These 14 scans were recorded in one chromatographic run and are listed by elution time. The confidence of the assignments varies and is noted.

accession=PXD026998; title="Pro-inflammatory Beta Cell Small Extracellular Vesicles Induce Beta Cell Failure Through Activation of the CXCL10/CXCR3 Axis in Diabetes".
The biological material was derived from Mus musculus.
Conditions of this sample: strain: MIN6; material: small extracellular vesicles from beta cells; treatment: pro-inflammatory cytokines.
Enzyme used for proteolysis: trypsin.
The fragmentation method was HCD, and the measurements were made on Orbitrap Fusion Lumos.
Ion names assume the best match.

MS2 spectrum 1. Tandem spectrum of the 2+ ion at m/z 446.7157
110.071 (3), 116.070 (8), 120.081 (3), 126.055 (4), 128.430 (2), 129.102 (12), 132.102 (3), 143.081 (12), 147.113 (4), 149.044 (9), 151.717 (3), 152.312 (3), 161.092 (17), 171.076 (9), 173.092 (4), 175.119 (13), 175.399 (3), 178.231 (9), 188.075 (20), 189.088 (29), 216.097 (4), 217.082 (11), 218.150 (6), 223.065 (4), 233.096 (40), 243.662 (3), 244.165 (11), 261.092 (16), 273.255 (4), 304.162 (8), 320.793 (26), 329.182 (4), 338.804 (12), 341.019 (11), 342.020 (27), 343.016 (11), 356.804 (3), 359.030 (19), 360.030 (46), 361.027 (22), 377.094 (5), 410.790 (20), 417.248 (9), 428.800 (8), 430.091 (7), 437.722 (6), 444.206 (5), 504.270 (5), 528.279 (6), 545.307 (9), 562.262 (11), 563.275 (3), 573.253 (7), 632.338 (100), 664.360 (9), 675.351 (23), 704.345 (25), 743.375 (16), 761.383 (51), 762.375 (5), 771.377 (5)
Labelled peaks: y(5) 632.338, y(6) 761.383, a(2) 233.096, b(2) 261.092, y(6)-H2O 743.375, y(1) 175.119, y(4) 545.307, y(3) 417.248, y(2) 304.162, y(4)-NH3 528.279, int(SQL) 329.182
Sequence: MESQLER, probability 0.99
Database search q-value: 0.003
Order taken from the database: none

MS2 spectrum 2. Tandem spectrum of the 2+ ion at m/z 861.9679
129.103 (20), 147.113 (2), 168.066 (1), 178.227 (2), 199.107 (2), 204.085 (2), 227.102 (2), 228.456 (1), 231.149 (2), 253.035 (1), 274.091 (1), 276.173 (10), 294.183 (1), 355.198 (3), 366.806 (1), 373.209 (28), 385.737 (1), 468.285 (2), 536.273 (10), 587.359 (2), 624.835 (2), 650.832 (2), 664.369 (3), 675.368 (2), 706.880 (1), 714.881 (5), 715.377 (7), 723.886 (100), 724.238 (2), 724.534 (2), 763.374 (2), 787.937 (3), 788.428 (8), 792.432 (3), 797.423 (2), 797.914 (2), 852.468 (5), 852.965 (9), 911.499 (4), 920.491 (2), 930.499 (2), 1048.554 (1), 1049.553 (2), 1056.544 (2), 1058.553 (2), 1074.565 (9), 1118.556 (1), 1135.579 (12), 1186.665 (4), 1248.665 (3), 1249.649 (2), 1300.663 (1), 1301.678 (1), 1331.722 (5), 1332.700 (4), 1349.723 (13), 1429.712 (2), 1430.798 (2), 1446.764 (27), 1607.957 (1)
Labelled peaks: b(12)++ 723.886, y(3) 373.209, b(12) 1446.764, y(1)-H2O 129.103, b(11) 1349.723, y(9) 1135.579, b(2) 276.173, y(4) 536.273, precursor-NH3++ 852.965, b(12)-NH3++ 715.377, b(12)-H2O++ 714.881, b(11)-H2O 1331.722, precursor-H2O++ 852.468, b(11)-NH3 1332.700, b(10) 1186.665, y(5) 664.369, y(6) 792.432, y(10) 1248.665, y(3)-H2O 355.198, y(13)++ 787.937, b(11)++ 675.368, y(10)++ 624.835, y(7) 920.491, int(PE) 227.102, b(9) 1058.553, int(PT) 199.107, y(8) isotope 1049.553, b(8) 930.499, b(5) 587.359, y(1) 147.113, y(12)-NH3 1429.712, y(8) 1048.554, y(9)-NH3 1118.556
Sequence: FKPTLSQQQKYPEK as its M+1 isotope, probability 0.99
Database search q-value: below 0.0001
Order taken from the database: P3-T4

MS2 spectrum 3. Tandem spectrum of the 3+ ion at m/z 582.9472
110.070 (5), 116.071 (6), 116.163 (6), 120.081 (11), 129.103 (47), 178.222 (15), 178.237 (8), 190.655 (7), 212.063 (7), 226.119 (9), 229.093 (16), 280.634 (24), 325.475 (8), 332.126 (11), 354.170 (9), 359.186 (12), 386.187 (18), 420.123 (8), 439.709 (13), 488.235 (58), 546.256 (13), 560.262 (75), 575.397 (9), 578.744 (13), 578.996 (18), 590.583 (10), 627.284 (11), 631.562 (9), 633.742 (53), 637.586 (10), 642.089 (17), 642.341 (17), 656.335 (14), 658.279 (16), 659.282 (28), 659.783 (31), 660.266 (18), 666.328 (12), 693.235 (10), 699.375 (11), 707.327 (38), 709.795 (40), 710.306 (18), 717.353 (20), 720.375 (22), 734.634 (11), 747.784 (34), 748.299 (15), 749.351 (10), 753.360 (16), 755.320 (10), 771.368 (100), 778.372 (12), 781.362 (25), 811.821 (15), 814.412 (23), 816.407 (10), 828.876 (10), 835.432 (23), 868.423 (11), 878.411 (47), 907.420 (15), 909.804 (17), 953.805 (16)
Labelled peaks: b(7) 771.368, b(11)-H2O++ 560.262, y(9)++ 488.235, y(8) 878.411, y(1)-H2O 129.103, y(7) 781.362, y(8)-CH4SO 814.412, b(7)++ 386.187, b(7)-H2O 753.360, b(6) 656.335, y(8)++ 439.709, y(6) 666.328, b(8) 868.423, immonium F 120.081
Sequence: LAREGEDPPDGFM[Oxidation]APK as its M+1 isotope, probability 0.85
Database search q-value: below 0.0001
Order taken from the database: L1-E6, G11-K16

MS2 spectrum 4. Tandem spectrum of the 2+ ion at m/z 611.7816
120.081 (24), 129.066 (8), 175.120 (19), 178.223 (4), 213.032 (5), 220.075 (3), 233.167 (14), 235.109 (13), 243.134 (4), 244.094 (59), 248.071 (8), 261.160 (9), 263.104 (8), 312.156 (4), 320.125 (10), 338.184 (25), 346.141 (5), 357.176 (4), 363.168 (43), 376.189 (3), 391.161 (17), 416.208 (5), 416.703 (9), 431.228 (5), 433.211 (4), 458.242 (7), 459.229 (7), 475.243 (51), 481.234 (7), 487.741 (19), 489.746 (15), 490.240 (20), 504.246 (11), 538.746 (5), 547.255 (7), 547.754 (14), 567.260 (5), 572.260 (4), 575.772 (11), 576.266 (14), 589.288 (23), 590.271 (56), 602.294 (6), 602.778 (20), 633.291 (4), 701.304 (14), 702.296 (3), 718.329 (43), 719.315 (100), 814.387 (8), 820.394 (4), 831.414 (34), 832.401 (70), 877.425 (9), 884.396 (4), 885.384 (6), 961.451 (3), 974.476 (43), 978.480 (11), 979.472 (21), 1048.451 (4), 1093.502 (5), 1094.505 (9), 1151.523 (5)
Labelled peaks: y(5) 719.315, y(6) 832.401, b(3) 244.094, y(4) 590.271, y(3) 475.243, a(4) 363.168, y(2) 338.184, immonium F 120.081, y(7) 979.472, y(7)++ 490.240, precursor-H2O++ 602.778, y(1) 175.120, b(4) 391.161, y(5)-H2O 701.304, int(FL-CO) 233.167, y(8)++ 547.754, y(9)++ 576.266, int(DF-CO) 235.109, b(5) 504.246, int(GDF) 320.125, int(FL) 261.160, y(8) 1094.505, y(6)++ 416.703, y(6)-H2O 814.387, b(2) 129.066, int(DF) 263.104, y(7)-H2O++ 481.234, b(8) 885.384, y(8)-H2O++ 538.746, y(9) 1151.523, y(9)-H2O++ 567.260, b(6) 633.291, y(4)-H2O 572.260, int(GDFL) 433.211, b(9) 1048.451, int(LE) 243.134, y(7)-H2O 961.451, int(DFL) 376.189, y(5)-NH3 702.296
Sequence: AGDFLEN[Deamidated]HYR, probability 0.98
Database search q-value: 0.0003
Order taken from the database: none

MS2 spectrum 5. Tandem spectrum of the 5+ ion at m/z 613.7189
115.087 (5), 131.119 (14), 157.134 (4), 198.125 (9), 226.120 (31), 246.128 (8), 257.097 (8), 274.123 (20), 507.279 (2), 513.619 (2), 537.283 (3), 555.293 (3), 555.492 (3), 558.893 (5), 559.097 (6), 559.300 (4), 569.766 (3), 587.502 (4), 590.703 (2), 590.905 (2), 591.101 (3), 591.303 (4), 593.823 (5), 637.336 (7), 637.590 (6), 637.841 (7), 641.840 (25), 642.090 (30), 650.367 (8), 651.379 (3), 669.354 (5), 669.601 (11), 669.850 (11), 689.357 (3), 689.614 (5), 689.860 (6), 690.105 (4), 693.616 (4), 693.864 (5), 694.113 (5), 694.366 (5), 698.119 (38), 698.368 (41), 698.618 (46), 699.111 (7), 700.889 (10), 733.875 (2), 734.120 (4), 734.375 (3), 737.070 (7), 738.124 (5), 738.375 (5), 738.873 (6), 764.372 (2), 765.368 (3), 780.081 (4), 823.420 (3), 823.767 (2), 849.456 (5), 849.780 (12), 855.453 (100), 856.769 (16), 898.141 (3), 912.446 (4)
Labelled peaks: y(22)+++ 855.453, b(2) 274.123, y(13)++ 700.889, a(2) 246.128, y(12)++ 650.367, y(19)+++ 737.070, y(11)++ 593.823, y(25)^5 3rd isotope 591.303, y(20)+++ 780.081, y(25)^5 2nd isotope 591.101, y(23)+++ 898.141, y(10)++ 537.283, y(25)^5 isotope 590.905, y(25)^5 590.703
Sequence: IC[Carbamidomethyl]PQPEEHRIQHHTLLASPVRAEMGR as its M+2 isotope, probability 0.90
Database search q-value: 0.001
Order taken from the database: P5-E6, H8-H13, A17-R26

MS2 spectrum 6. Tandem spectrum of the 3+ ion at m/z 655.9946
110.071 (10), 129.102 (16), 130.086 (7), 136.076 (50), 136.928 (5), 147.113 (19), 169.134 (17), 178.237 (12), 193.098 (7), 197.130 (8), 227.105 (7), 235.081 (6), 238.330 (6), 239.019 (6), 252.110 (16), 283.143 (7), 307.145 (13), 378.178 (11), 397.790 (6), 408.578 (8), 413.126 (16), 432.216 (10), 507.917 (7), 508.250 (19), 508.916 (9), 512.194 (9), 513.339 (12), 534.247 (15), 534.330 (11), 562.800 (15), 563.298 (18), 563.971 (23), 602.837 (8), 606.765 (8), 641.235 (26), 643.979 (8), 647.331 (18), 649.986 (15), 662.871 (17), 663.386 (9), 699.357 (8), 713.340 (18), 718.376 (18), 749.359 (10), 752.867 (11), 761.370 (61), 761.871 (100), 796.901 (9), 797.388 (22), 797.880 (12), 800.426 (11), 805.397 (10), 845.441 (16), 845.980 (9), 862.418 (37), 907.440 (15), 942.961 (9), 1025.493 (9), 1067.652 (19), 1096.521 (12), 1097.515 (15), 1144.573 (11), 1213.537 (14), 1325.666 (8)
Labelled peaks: b(5) 641.235, y(15)+++ 563.971, y(10) 1067.652, y(1) 147.113, y(13)-H2O++ 718.376, y(12)++ 662.871, y(1)-H2O 129.102, b(3) 413.126, precursor-NH3+++ 649.986, y(5) 513.339, y(10)++ 534.330, immonium H 110.071, b(4) 512.194, y(1)-NH3 130.086
Sequence: DC[Carbamidomethyl]HVEPC[Carbamidomethyl]PESKIPVGIK as its M+1 isotope, probability 0.90
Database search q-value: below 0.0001
Order taken from the database: D1-C2, P6-C7, P8-I12, P13-I16

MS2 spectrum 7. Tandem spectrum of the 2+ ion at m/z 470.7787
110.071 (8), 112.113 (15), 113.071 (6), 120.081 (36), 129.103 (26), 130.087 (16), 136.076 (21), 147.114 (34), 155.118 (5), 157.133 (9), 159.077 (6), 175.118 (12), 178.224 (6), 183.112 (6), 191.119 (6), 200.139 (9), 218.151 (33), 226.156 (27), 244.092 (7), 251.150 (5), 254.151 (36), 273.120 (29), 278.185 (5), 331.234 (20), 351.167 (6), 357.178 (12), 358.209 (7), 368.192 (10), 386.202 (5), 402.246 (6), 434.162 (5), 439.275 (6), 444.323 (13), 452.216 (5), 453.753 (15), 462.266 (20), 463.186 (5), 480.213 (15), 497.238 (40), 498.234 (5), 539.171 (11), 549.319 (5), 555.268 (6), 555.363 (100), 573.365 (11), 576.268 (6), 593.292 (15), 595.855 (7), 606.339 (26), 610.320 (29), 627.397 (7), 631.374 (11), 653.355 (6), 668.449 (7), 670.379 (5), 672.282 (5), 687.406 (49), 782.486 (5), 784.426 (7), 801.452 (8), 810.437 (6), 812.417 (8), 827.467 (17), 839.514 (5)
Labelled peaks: y(6) 687.406, b(4) 497.238, b(2) 254.151, y(1) 147.114, y(2) 218.151, b(5) 610.320, a(2) 226.156, y(1)-H2O 129.103, y(3) 331.234, precursor-NH3++ 462.266, y(1)-NH3 130.087, a(1) 112.113, b(4)-NH3 480.213, b(5)-NH3 593.292, y(4) 444.323, int(NEL) 357.178, y(5) 573.365, b(3) 368.192, y(2)-H2O 200.139, y(7) 801.452, y(7)-NH3 784.426, int(NE) 244.092, b(3)-NH3 351.167, y(6)-NH3 670.379
Sequence: [Delta:H(2)C(2)]-LNNELLAK, probability 0.75

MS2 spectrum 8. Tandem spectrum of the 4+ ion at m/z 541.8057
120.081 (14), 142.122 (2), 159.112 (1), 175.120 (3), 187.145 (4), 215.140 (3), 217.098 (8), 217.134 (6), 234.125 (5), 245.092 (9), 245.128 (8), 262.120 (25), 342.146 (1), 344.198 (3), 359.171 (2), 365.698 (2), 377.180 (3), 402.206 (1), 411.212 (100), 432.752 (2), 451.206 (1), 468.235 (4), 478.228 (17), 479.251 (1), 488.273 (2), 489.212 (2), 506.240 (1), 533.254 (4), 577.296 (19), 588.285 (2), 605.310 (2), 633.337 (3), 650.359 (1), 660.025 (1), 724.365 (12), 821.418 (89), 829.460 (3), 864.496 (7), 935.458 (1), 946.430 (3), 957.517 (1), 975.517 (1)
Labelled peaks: y(7) 864.496, y(3)++ 187.145, b(8)-H2O 829.460, b(2) 215.140, y(7)++ 432.752, y(8)-NH3++ 488.273, b(12)++ 650.359
Sequence: LTPGVHELPVQQPEQHILK as its M+1 isotope, probability 0.35

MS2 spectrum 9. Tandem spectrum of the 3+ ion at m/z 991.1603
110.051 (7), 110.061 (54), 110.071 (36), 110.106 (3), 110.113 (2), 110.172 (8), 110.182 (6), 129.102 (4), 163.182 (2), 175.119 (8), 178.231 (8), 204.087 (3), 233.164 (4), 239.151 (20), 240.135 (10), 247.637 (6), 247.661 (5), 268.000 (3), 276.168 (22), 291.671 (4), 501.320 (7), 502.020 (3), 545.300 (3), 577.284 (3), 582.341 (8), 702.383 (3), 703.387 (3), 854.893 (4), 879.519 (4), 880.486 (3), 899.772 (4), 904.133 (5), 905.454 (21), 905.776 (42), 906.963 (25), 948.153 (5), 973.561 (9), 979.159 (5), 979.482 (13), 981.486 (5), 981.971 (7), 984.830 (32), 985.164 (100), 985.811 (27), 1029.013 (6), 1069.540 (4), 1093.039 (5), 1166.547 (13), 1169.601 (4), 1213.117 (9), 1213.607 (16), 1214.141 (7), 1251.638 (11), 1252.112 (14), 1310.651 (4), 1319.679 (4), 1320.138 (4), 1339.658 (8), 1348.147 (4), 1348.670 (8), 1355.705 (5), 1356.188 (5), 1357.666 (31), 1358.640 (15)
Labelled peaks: precursor-NH3+++ 985.164, immonium H 110.071, precursor-H2O+++ 984.830, y(24)++ 1357.666, y(16)++ 906.963, y(2) 276.168, b(2)-H2O 239.151, y(20)++ 1166.547, y(22)++ 1251.638, b(2)-NH3 240.135, y(1) 175.119, b(24)-NH3++ 1339.658, y(24)-H2O++ 1348.670, y(18)++ 1029.013, y(19)++ 1093.039, b(24)++ 1348.147
Sequence: QKPDGIFQEDGPVIHQEMIGGFRDTR as its M+1 isotope, probability 0.90
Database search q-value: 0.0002
Order taken from the database: Q1-K2, P3-D4, G5-I6, E9-D10, G11-D24

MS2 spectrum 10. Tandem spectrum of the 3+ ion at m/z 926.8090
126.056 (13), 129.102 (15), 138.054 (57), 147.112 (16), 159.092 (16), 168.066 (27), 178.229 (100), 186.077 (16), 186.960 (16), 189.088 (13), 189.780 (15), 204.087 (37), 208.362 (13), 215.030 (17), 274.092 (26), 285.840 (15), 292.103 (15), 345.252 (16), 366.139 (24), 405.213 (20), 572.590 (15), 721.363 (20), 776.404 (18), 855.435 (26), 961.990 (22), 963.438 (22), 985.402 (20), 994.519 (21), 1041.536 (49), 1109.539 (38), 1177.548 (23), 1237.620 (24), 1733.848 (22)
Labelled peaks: b(10) 1041.536, y(10) 1109.539, b(8) 855.435, y(11) 1237.620, y(17)++ 961.990, y(9) 994.519, b(13)++ 721.363, y(3) 345.252, immonium W 159.092, y(1) 147.112, y(1)-H2O 129.102
Sequence: GQREVVADSVWVDVKDSC[Carbamidomethyl]MGTLVVK as its M+1 isotope, probability 0.90
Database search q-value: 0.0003
Order taken from the database: G1-D8, S9-V10, W11-D13, S17-L22

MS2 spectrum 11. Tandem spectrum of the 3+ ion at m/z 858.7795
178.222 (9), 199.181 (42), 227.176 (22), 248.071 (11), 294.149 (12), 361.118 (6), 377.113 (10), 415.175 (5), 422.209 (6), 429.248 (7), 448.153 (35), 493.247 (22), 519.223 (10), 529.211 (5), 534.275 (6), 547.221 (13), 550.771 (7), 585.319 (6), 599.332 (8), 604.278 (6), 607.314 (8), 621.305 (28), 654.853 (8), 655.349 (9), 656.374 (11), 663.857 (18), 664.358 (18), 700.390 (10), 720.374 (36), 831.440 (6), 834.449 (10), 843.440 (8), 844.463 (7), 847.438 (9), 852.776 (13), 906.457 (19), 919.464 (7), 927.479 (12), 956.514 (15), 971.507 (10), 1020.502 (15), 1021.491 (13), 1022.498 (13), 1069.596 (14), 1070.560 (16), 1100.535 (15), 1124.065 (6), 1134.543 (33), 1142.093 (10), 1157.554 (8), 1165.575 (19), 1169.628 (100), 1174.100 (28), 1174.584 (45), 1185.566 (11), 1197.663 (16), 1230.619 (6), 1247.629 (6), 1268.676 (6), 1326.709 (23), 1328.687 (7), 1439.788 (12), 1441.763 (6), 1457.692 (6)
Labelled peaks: a(2) 199.181, y(6) 720.374, y(9) 1134.543, y(20)++ 1174.100, y(5) 621.305, b(12) 1326.709, b(2) 227.176, y(4) 493.247, y(7) 906.457, y(20)-NH3++ 1165.575, b(12)++ isotope 664.358, b(12)++ 663.857, b(11) 1197.663, y(8) 1020.502, b(9) 956.514, b(10) 1069.596, precursor-NH3+++ 852.776, y(2) 294.149, b(16)++ 927.479, b(13) 1439.788, y(6)-CH4SO 656.374, b(15)++ 834.449, b(12)-NH3++ 655.349, b(12)-H2O++ 654.853, b(11)++ 599.332, y(4)-CH4SO 429.248, y(3) 422.209, y(5)-NH3 604.278, y(21)++ 1230.619, y(10) 1247.629, int(NNW) 415.175
Sequence: ILTGNSRVDLQEINNWVQAQM[Oxidation]K as its M+1 isotope, probability 0.99
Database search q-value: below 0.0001
Order taken from the database: T3-D9, M21-K22

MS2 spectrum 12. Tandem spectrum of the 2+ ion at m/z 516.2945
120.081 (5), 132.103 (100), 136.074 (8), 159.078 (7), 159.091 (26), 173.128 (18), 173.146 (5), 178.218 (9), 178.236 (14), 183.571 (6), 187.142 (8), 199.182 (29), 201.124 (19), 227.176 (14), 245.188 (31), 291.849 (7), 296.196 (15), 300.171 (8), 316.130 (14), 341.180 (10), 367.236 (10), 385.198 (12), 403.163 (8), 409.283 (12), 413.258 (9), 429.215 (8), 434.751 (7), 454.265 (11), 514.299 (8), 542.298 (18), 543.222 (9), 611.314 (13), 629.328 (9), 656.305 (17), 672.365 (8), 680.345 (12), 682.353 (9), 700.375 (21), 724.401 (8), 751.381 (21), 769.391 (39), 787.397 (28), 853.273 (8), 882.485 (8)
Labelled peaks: y(1) 132.103, b(7)-H2O 769.391, y(2) 245.188, a(2) 199.182, b(7) 787.397, immonium W 159.091, b(6) 700.375, int(SL) 201.124, b(4) 542.298, int(SL-CO) 173.128, b(2) 227.176, int(WE) 316.130, b(5)-H2O 611.314, b(5) 629.328, b(6)-H2O 682.353, b(3) 413.258, int(LWE) 429.215, int(LW) 300.171, int(WES) 403.163, b(8)-H2O 882.485, int(SA) 159.078
Sequence: ILWESASLL, probability 0.99
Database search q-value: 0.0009
Order taken from the database: none

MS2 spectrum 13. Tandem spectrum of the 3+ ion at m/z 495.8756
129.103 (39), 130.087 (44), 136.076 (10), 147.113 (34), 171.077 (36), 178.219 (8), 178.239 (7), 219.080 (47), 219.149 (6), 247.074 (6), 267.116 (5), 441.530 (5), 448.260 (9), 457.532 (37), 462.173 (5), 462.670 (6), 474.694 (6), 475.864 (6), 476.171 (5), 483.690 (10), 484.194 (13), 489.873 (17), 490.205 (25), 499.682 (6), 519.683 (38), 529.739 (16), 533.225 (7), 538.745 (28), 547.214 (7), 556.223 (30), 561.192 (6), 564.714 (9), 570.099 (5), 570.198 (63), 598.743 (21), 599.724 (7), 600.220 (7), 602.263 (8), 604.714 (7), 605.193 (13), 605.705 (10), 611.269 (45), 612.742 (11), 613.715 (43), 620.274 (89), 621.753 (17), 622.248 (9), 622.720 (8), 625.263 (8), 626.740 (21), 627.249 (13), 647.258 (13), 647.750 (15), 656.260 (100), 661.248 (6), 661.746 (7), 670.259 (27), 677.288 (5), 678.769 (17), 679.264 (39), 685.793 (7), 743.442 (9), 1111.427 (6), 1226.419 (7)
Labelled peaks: y(10)++ 620.274, a(2) 219.080, y(10)-H2O++ 611.269, y(1)-NH3 130.087, y(1)-H2O 129.103, y(11)+++ 457.532, y(1) 147.113, y(9)++ 538.745, precursor-H2O+++ isotope 490.205, precursor-H2O+++ 489.873, y(9)-H2O++ 529.739, immonium Y 136.076, y(4) 448.260, y(11)++ 685.793, b(10) 1226.419, b(2) 247.074, y(11)-NH3++ 677.288
Sequence: DMYSFLQDMGLK + a calcium ion in place of two protons (+37.947 Da) (site open), probability 0.90

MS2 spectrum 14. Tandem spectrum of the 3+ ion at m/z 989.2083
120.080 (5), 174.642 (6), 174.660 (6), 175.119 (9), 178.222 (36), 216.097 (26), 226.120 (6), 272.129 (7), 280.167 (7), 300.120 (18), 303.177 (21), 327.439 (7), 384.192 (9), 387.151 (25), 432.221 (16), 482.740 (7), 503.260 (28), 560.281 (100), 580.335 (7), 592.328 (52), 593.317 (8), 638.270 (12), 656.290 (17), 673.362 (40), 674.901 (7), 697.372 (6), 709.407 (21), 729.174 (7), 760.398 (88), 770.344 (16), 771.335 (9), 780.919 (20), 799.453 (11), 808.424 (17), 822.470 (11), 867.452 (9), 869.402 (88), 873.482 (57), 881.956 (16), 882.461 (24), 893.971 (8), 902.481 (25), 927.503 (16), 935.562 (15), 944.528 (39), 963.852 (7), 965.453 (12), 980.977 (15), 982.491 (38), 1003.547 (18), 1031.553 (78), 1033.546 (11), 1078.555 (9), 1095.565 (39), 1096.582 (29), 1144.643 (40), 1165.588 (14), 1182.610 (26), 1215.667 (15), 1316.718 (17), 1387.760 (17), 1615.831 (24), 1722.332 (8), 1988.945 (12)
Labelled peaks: y(5) 560.281, b(9) 869.402, y(7) 760.398, y(10) 1031.553, y(8) 873.482, y(6) 673.362, y(11) 1144.643, y(9) 944.528, b(11) 1095.565, b(10) 982.491, y(4) 503.260, b(12) 1182.610, b(4) 387.151, y(2) 303.177, b(3) 300.120, y(14) 1387.760, y(13) 1316.718, b(7) 656.290, y(3) 432.221, b(8) 770.344, y(9)-NH3 927.503, y(12) 1215.667, b(12)-NH3 1165.588, b(7)-H2O 638.270, b(10)-NH3 965.453, y(1) 175.119, b(11)-NH3 1078.555, int(PTAN) 384.192, a(3) 272.129
Sequence: [Delta:H(2)C(2)]-SGESPTANVLLSPLSVATALSALSLGAEQR, probability 0.75